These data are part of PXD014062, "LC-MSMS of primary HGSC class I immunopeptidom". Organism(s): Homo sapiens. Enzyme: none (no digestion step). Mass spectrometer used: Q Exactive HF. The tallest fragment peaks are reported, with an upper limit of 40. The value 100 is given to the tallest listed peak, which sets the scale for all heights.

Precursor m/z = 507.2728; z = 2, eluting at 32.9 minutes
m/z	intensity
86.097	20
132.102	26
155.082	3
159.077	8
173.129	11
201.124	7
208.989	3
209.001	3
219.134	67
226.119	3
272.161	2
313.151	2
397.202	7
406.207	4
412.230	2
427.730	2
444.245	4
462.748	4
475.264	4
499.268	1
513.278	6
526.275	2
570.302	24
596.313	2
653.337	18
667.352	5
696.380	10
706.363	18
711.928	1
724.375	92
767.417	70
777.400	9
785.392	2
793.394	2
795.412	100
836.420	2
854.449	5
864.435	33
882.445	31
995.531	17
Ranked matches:
1. APRSTGPGASL: 99%
Modified residues: none; Formula: C42H72N14O15; Precursor mass error: +0.9 ppm; Matched intensity: 88%; Cleavages seen: 7 of 10; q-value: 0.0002; From protein: Claudin-3 (CLDN3, O15551); Organism: Homo sapiens; Measured neutral mass: 1012.531 Da; Order not shown by the fragments: A1-S4
Marked peaks:
86.097 imm L/I
132.102 y1
155.082 int. GP
159.077 int. TG
201.124 y2-18
219.134 y2
226.119 int. PGA
272.161 y3-18
313.151 int. TGPG
412.230 b4
444.245 y5
462.748 y10-18^2
513.278 b5
570.302 b6
596.313 int. PRSTGP
667.352 b7
696.380 a8
706.363 b8-18
724.375 b8
767.417 a9
777.400 b9-18
795.412 b9
854.449 a10
864.435 b10-18
882.445 b10